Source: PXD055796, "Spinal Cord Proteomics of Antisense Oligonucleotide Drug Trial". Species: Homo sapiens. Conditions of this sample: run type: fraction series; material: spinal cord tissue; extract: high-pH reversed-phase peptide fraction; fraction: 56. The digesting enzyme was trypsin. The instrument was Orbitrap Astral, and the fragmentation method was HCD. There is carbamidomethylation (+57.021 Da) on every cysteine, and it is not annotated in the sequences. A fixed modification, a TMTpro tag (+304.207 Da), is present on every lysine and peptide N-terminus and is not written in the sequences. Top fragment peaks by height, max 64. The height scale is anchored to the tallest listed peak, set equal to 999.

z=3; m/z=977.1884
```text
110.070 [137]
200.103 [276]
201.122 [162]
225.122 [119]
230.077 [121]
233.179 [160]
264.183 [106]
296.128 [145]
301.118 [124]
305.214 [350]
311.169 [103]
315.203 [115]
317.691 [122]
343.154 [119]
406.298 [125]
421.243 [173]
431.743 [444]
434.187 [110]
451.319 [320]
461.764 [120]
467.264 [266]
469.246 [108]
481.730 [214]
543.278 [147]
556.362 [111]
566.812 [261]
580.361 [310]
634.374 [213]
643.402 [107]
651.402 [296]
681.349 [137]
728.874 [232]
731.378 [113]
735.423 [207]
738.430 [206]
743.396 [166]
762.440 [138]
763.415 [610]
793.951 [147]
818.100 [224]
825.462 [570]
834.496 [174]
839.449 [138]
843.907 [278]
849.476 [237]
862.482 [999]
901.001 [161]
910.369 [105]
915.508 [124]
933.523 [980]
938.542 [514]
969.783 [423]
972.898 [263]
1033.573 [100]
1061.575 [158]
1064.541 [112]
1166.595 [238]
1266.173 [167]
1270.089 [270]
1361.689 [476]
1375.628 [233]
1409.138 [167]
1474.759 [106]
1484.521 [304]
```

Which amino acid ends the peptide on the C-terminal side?
Lysine (K)

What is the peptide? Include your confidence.
SEIEVAQANDIISSTEISSAEK, probability 99%

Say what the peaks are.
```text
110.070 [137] ?
200.103 [276] int(AQ)
201.122 [162] int(IS)
225.122 [119] ?
230.077 [121] int(ND)
233.179 [160] ?
264.183 [106] ?
296.128 [145] ?
301.118 [124] ?
305.214 [350] tag ion
311.169 [103] ?
315.203 [115] ?
317.691 [122] y3-NH3^2
343.154 [119] ?
406.298 [125] ?
421.243 [173] ?
431.743 [444] ?
434.187 [110] ?
451.319 [320] y1
461.764 [120] ?
467.264 [266] ?
469.246 [108] ?
481.730 [214] ?
543.278 [147] ?
556.362 [111] ?
566.812 [261] ?
580.361 [310] y2
634.374 [213] b3
643.402 [107] ?
651.402 [296] y3
681.349 [137] ?
728.874 [232] ?
731.378 [113] ?
735.423 [207] a4
738.430 [206] y4
743.396 [166] ?
762.440 [138] ?
763.415 [610] b4
793.951 [147] ?
818.100 [224] ?
825.462 [570] y5
834.496 [174] ?
839.449 [138] ?
843.907 [278] ?
849.476 [237] ?
862.482 [999] b5
901.001 [161] ?
910.369 [105] ?
915.508 [124] b6-H2O
933.523 [980] b6
938.542 [514] y6
969.783 [423] ?
972.898 [263] ?
1033.573 [100] ?
1061.575 [158] b7
1064.541 [112] ?
1166.595 [238] ?
1266.173 [167] ?
1270.089 [270] ?
1361.689 [476] b10
1375.628 [233] ?
1409.138 [167] ?
1474.759 [106] b11
1484.521 [304] ?
```

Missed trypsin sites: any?
It has none.

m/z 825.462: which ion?
m/z 825.462 corresponds to y5, i.e. the last 5 residues (SSAEK), charge 1+.

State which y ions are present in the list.
y1, y2, y3, y4, y5 and y6.